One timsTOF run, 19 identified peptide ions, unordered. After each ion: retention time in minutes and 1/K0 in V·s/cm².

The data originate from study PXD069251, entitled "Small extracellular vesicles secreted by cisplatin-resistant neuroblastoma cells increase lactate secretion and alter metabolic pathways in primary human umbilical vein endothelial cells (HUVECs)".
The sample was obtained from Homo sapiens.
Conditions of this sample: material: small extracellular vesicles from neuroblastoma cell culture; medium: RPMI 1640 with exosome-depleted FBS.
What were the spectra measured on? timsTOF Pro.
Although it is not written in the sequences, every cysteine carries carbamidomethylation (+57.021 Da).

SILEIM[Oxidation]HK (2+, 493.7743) RT 16.6 min; 1/K0 = 0.824
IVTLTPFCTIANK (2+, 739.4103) RT 39.9 min; 1/K0 = 0.971
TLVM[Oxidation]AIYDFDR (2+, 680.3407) RT 41.9 min; 1/K0 = 0.951
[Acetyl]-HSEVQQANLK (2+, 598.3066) RT 11.8 min; 1/K0 = 0.907
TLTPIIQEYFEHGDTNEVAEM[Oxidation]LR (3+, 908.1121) RT 45.5 min; 1/K0 = 1.000
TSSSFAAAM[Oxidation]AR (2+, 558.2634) RT 12.2 min; 1/K0 = 0.867
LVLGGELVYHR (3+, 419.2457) RT 29.0 min; 1/K0 = 0.769
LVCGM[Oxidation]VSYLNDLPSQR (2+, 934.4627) RT 33.8 min; 1/K0 = 1.108
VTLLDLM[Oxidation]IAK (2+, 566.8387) RT 41.7 min; 1/K0 = 0.897
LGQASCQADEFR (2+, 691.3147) RT 16.7 min; 1/K0 = 0.961
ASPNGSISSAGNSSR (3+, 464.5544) RT 13.7 min; 1/K0 = 0.768
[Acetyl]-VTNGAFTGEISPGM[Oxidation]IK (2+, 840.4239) RT 35.6 min; 1/K0 = 1.058
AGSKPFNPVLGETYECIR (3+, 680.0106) RT 32.0 min; 1/K0 = 0.884
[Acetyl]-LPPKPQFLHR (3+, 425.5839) RT 24.9 min; 1/K0 = 0.741
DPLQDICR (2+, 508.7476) RT 23.9 min; 1/K0 = 0.830
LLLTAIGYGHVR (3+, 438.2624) RT 32.0 min; 1/K0 = 0.792
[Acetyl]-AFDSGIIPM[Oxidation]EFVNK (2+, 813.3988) RT 45.1 min; 1/K0 = 1.037
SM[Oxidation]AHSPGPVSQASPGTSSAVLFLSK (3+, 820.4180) RT 32.3 min; 1/K0 = 0.937
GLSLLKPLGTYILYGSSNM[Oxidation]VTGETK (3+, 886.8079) RT 48.1 min; 1/K0 = 0.991